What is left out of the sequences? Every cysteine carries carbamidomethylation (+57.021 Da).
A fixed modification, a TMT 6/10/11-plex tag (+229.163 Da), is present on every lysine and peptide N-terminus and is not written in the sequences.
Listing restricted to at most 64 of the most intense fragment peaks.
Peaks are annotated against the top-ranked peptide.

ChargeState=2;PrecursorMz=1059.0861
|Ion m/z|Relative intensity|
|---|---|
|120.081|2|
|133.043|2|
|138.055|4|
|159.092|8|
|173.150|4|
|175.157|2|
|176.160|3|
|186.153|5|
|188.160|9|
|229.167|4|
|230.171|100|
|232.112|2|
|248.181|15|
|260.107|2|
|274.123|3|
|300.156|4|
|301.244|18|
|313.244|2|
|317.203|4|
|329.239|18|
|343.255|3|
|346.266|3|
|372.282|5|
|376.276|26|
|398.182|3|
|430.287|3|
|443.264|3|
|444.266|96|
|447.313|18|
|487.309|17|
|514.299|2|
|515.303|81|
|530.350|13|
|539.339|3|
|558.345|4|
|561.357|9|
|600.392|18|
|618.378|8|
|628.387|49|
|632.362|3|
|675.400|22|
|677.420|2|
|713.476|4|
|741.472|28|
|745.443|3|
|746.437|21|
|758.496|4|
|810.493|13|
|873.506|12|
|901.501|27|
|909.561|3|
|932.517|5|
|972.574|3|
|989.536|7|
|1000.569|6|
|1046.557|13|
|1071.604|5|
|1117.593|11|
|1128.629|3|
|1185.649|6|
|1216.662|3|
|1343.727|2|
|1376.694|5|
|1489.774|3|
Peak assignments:
| m/z | ion |
|---|---|
| 376.276 | y1 +K |
| 447.313 | y2 +A |
| 561.357 | y3 +N |
| 618.378 | y4 +G |
| 675.400 | y5 +G |
| 746.437 | y6 +A |
| 932.517 | y7 +W |
| 989.536 | y8 +G |
| 1046.557 | y9 +G |
| 1117.593 | y10 +A |
| 1216.662 | y11 +V |
| 1376.694 | y12 +C |
| 1489.774 | y13 +L |
| 329.239 | b1 +V |
| 444.266 | b2 +D |
| 515.303 | b3 +A |
| 628.387 | b4 +I |
| 741.472 | b5 +L |
| 901.501 | b6 +C |
| 1000.569 | b7 +V |
| 1071.604 | b8 +A |
| 1128.629 | b9 +G |
| 1185.649 | b10 +G |
| 430.287 | y2-NH3 |
| 301.244 | a1 |
| 487.309 | a3 |
| 600.392 | a4 |
| 713.476 | a5 |
| 873.506 | a6 |
| 972.574 | a7 |
| 232.112 | internal CV-CO |
| 260.107 | internal CV |
| 274.123 | internal LC |
| 300.156 | internal DAI |
| 133.043 | immonium C(cam) |
| 159.092 | immonium W |
| 230.171 | tag ion |
Interpretation: VDAILCVAGGWAGGNAK (99%)
Modified residues: only the fixed ones | Molecular formula: C88[13C]8H155N23[15N]2O26S | Precursor mass error: +3.4 ppm | Matched intensity: 84% | Backbone bonds with an ion: 16 of 16 | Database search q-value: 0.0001 | From protein: Dihydropteridine reductase (Qdpr, Q8BVI4) | Species: Mus musculus | Observed mass: 2116.158 Da | Order not fixed by the main ion series: none

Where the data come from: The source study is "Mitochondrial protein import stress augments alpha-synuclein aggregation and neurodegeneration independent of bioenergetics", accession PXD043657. This sample is of Mus musculus origin. Sample conditions: material: spinal cord, Triton X-100 insoluble fraction; extract: 0.5% Triton X-100 insoluble fraction. Enzyme used for proteolysis: trypsin. MS used: Orbitrap Fusion Lumos.